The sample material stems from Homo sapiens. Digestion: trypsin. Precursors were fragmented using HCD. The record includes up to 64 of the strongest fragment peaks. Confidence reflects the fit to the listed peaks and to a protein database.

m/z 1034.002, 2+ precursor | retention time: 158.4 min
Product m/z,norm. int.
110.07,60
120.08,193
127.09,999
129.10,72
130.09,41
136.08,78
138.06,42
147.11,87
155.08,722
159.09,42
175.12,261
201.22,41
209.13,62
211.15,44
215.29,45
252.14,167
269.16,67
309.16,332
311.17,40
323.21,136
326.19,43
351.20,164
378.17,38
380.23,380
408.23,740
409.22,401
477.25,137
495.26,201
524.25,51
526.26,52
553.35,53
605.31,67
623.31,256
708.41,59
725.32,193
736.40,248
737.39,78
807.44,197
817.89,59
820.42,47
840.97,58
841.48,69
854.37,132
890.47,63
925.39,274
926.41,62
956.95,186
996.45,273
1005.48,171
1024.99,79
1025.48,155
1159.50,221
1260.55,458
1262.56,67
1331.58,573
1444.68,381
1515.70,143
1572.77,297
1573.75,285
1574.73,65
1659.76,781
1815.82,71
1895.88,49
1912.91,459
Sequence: GPPGVSGALATYAAENSDSFR
Chance of being right: 99%
Theoretical neutral mass: 2065.9705 Da | Intensity explained: 83% | Cleavages seen: 18 of 20 | Protein match: Collagen alpha-1(XVII) chain (COL17A1, Q9UMD9) | Protein's organism: Homo sapiens | Observed mass: 2065.989 Da
Identified fragments: 127.09: a2, 1659.76: y16, 408.23: b5, 155.08: b2, 1331.58: y12, 1912.91: y19, 1260.55: y11, 409.22: y3, 1444.68: y13, 380.23: a5, 309.16: b4, 925.39: y8, 996.45: y9, 175.12: y1, 623.31: b8, 736.40: b9, 1159.50: y10, 495.26: b6, 807.44: b10, 725.32: y6, 120.08: imm(F), 956.95: y19^2+, 1005.48: y20^2+, 252.14: b3, 351.20: int(PPGV), 1025.48: precursor-NH3^2+, 1515.70: y14, 477.25: b6-H2O, 854.37: y7, 1024.99: precursor-H2O^2+, 136.08: imm(Y), 1815.82: y18, 605.31: b8-H2O, 890.47: b11-H2O, 708.41: a9, 524.25: y4, 1895.88: y19-NH3